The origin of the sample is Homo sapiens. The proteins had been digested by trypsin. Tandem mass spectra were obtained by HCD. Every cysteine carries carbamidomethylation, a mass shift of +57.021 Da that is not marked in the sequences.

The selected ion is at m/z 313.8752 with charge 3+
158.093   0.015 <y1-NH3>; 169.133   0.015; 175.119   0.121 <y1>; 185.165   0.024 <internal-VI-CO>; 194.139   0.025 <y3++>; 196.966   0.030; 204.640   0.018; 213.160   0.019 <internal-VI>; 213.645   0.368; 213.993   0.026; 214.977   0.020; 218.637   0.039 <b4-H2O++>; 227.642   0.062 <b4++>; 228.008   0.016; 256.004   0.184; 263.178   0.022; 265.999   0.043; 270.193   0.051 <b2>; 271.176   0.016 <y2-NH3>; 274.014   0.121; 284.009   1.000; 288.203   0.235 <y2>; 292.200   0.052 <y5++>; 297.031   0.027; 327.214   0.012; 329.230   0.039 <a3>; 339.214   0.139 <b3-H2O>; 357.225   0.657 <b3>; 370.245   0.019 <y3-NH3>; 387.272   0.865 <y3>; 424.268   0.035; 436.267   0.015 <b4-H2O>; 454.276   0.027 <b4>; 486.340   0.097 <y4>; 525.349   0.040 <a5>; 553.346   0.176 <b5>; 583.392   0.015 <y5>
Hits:
1) RLSPVVIR: high, 99%
Formula: C42H78N14O10
Explained intensity: 59%
Bonds covered: 6 of 7
Protein match: CMT1A duplicated region transcript 15 protein (CDRT15, Q96T59)
Residues: 36-43
Order taken from the database: R1-L2